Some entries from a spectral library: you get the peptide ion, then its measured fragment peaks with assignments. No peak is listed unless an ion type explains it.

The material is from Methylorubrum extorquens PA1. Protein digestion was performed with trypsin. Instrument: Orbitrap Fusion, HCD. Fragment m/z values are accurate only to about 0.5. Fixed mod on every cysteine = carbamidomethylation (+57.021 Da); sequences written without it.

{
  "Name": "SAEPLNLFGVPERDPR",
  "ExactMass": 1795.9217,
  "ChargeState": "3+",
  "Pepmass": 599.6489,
  "mz": [131.07, 159.02, 175.05, 272.09, 288.15, 498.23, 650.60, 654.37, 655.33, 755.43, 820.24, 1028.55, 1029.59],
  "intensity": [15, 22, 8, 100, 4, 9, 2, 7, 2, 9, 3, 7, 4],
  "assignment": ["a2", "b2", "y1", "y2", "b3", "b5", "y11^2", "y5-18", "y5-18 13C", "y13^2", "y14^2", "b10", "b10 13C"]
}
Assignment confidence: very strong, 99%

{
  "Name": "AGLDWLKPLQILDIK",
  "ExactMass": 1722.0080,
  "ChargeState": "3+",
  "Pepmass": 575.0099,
  "mz": [129.16, 147.18, 159.06, 242.12, 260.10, 272.12, 339.15, 470.23, 488.27, 497.74, 534.67, 543.30, 552.80, 591.22, 601.49, 628.47, 656.46, 683.99, 712.40, 729.62, 741.65, 798.34, 826.84, 939.57, 940.50],
  "intensity": [88, 23, 20, 25, 82, 8, 9, 23, 26, 10, 46, 11, 7, 24, 33, 8, 19, 56, 14, 7, 76, 18, 23, 100, 26],
  "assignment": ["b2 or y1-18", "y1", "imm. W", "b3", "y2", "b5^2", "b4-18", "y8^2 or y4-18", "y4", "b9^2", "y9^2", "b5", "b10-18^2", "y10^2", "y5", "a6", "b6", "y11^2", "y6-17", "y6", "y12^2", "y13^2", "y14^2", "y8", "y8 13C"]
}
Assignment confidence: very strong, 99%